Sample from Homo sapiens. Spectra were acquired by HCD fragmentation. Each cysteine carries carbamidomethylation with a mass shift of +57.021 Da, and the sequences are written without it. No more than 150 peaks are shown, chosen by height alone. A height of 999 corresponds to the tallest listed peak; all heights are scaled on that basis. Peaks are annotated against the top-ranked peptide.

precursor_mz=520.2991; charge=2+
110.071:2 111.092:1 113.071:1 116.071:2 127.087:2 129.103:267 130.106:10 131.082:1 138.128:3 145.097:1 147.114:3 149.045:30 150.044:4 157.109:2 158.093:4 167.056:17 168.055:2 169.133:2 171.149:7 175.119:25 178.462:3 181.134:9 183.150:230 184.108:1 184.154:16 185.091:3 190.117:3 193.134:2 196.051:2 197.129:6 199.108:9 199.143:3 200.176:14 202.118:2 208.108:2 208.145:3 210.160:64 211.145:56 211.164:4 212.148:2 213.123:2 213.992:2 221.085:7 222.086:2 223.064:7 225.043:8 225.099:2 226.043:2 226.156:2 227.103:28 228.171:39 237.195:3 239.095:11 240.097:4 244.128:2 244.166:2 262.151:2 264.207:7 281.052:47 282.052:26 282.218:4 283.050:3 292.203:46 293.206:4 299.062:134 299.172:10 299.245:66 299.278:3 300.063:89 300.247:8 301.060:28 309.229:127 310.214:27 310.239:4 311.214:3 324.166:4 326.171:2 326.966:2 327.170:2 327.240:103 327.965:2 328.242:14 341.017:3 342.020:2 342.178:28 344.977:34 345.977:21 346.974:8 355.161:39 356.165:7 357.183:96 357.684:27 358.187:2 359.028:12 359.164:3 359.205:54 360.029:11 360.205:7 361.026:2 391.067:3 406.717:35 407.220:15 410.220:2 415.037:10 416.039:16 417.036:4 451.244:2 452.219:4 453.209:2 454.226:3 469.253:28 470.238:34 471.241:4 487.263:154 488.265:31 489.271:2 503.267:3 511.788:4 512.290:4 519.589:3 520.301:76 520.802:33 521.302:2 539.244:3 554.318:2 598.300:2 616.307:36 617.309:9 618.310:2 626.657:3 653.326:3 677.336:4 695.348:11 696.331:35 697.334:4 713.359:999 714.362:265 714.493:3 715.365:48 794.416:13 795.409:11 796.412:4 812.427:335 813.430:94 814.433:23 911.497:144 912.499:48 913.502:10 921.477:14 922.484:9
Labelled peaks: 175.119 (y1); 262.151 (y2); 359.205 (y3); 487.263 (y4); 616.307 (y5); 713.359 (y6); 357.183 (y6++); 812.427 (y7); 406.717 (y7++); 911.497 (y8); 228.171 (b2); 327.240 (b3); 157.109 (y1-H2O); 158.093 (y1-NH3); 342.178 (y3-NH3); 469.253 (y4-H2O); 470.238 (y4-NH3); 598.300 (y5-H2O); 695.348 (y6-H2O); 696.331 (y6-NH3); 794.416 (y7-H2O); 210.160 (b2-H2O); 211.145 (b2-NH3); 309.229 (b3-H2O); 310.214 (b3-NH3); 200.176 (a2); 299.245 (a3); 511.788 (p-NH3++); 520.301 (p++); 169.133 (internal-VP-CO); 171.149 (internal-VV-CO); 185.091 (internal-PS); 197.129 (internal-VP); 199.108 (internal-PE-CO); 199.143 (internal-VV); 227.103 (internal-PE); 326.171 (internal-VPE); 355.161 (internal-PEQ); 539.244 (internal-PEQPS); 211.164 (b2-H2O iso1); 212.148 (b2-NH3 iso1); 300.247 (a3 iso1); 311.214 (b3-NH3 iso1); 328.242 (b3 iso1); 356.165 (internal-PEQ iso1); 357.684 (y6++ iso1); 358.187 (y6++ iso2); 360.205 (y3 iso1); 407.220 (y7++ iso1); 471.241 (y4-NH3 iso1); 488.265 (y4 iso1); 489.271 (y4 iso2); 512.290 (p-NH3++ iso1); 520.802 (p++ iso1); 521.302 (p++ iso2); 617.309 (y5 iso1); 618.310 (y5 iso2); 697.334 (y6-NH3 iso1); 714.362 (y6 iso1); 715.365 (y6 iso2); 813.430 (y7 iso1); 814.433 (y7 iso2); 912.499 (y8 iso1); 913.502 (y8 iso2)
Peptide: KVVPEQPSR (near certain)
Chemical formula: C45H78N14O14
Calculated monoisotopic mass: 1038.5822 Da
Explained intensity: 72%
Source protein: Trans-Golgi network integral membrane protein 2 (TGOLN2, O43493)
Taxon: Homo sapiens
Residues the ladder does not order: none